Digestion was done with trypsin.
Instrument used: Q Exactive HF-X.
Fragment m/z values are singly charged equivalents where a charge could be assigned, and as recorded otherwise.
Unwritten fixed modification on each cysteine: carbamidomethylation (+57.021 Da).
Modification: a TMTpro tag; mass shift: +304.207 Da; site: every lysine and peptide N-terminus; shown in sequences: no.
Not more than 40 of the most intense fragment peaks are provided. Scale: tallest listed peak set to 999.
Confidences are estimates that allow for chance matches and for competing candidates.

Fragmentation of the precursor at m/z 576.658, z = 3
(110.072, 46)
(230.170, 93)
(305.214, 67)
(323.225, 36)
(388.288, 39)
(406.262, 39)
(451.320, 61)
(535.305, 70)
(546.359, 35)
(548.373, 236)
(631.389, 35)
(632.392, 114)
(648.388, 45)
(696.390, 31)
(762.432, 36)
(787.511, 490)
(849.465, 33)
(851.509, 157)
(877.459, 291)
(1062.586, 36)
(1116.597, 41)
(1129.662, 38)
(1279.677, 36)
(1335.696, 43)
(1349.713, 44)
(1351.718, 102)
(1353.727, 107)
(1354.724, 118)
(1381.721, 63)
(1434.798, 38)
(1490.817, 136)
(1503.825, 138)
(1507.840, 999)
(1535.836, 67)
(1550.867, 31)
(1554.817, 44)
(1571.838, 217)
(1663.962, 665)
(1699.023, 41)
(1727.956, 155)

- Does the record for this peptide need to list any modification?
  The answer is yes: oxidation on M6.

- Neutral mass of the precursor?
  The value is 1726.952 Da, the product of (m/z − 1.00728) and 3.

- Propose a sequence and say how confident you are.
  TELNDM[Oxidation]RPK
Confidence: 0.99
Alternatives: none in contention

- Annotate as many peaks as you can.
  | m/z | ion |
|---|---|
| 451.320 | y1 |
| 548.373 | y2 |
| 851.509 | y4 |
| 406.262 | b1 |
| 535.305 | b2 |
| 648.388 | b3 |
| 762.432 | b4 |
| 877.459 | b5 |
| 787.511 | y4-CH4SO |
| 1129.662 | y7-CH4SO |
| 1116.597 | b7-CH4SO |
| 849.465 | a5 |
| 1727.956 | p |
| 305.214 | intact tag |

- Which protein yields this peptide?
  Dystrophin-like (LOC103062955, A0A9F5MVI1), residues 1600 to 1608.

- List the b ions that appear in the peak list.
  b1, b2, b3, b4 and b5.

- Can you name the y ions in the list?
  y1, y2 and y4.

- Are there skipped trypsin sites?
  It has none.